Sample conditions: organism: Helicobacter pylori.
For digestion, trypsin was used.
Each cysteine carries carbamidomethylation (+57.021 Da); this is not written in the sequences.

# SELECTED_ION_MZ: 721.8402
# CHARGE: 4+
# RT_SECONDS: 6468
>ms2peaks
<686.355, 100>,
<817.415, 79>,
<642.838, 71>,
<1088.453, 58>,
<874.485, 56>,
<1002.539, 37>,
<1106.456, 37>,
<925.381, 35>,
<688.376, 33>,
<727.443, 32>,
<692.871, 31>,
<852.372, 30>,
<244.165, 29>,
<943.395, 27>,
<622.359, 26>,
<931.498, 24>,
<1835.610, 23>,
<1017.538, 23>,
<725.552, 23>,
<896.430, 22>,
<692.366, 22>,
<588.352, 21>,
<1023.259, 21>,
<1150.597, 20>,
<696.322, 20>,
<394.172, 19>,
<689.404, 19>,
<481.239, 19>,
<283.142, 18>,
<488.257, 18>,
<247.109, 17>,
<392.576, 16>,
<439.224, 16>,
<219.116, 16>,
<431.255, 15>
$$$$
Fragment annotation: 244.165 y(2)+; 488.257 y(4)+; 686.355 y(6)+; 642.838 y(12)++; 692.366 y(13)++; 481.239 b(4)+; 696.322 b(6)+; 943.395 b(8)+; 1106.456 b(9)+; 622.359 y(6)-CH4SO+; 925.381 b(8)-H2O+; 1088.453 b(9)-H2O+; 219.116 internal M(+15.99)V-CO; 247.109 internal M(+15.99)V; 692.871 y(13)++ M+1
Call: EITHTNSCYFTM(+15.99)VAVENGKPTPM(+15.99)PK (prob. 0.90)
Mods: oxidation on M12 and oxidation on M23
Monoisotopic mass: 2883.3241 Da
Precursor error: +2.6 ppm
Matched intensity: 49%
Backbone bonds with an ion: 9 of 24
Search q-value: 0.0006
Protein: Protein VdlD (vdlD, P0A0Q7)
Protein's organism: Helicobacter pylori
Order not shown by the fragments: E1-H4, T5-N6, S7-C8, F10-M12, A14-K19, P20-T21, P22-M23, P24-K25